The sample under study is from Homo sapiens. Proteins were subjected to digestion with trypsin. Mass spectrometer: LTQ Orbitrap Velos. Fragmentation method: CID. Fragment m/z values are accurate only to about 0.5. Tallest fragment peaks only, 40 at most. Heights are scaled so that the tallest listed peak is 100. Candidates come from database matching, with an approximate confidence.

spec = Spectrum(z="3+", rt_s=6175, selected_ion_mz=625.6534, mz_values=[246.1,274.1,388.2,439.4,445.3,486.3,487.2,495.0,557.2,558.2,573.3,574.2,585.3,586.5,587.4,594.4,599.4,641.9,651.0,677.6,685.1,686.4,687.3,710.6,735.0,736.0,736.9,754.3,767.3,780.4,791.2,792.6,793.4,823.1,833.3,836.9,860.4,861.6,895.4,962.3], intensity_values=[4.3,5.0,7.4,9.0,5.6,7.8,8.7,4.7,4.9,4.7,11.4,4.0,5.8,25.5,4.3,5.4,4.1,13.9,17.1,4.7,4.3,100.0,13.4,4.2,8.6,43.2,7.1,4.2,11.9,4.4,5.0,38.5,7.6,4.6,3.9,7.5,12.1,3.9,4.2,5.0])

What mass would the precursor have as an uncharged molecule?
Mass (neutral) 1873.938 Da, computed as (m/z − 1.00728) × 3.

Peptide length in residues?
Its length is 15 residues.

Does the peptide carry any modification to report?
Yes. Reportable: a heavy SILAC label on R15.

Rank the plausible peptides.
QYIVAEFEQGHQFLR[Label:13C(6)15N(4)]
Estimated probability: 99%

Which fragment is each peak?
445.3  y3
573.3  y4
767.3  y6
895.4  y7
586.5  y9++
651.0  y10++
686.4  y11++
736.0  y12++
792.6  y13++
641.9  y10-H2O++
274.1  b2-H2O
388.2  b3-NH3
486.3  b4-H2O
487.2  b4-NH3
557.2  b5-H2O
833.3  b7-H2O
574.2  y4 M+1